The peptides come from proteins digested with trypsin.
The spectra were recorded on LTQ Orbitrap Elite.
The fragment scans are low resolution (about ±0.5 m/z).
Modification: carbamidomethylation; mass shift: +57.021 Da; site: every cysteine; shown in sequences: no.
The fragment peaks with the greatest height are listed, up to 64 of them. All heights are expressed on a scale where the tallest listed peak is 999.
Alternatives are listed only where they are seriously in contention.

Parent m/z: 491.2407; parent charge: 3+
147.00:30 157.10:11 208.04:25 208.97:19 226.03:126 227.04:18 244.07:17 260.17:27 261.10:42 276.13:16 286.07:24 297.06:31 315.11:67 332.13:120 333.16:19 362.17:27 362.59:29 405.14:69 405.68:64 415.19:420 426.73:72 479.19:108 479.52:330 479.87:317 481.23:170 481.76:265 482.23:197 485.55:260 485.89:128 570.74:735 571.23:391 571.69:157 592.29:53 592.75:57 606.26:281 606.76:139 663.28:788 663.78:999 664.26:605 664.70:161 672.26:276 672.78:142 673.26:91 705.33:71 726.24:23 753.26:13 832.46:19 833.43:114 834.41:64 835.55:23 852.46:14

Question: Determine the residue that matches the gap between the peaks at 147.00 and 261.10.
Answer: A residue mass of 114.04, that of asparagine (N), matches the observed gap of 114.10.

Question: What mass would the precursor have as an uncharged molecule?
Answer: It comes to 1470.700 Da, via (m/z − 1.00728) × 3.

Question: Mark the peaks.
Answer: {"y1": 147.00, "b3++": 208.04, "y2": 261.10, "b2": 286.07, "y3-NH3": 315.11, "y3 or y6++": 332.13, "b6++": 405.14, "b3": 415.19, "y8++": 479.19, "prec-H2O+++": 485.55, "b9++": 570.74, "b10++": 606.26, "b11++": 663.78}

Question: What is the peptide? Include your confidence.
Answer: REETHRMAEANK (prob. 0.99)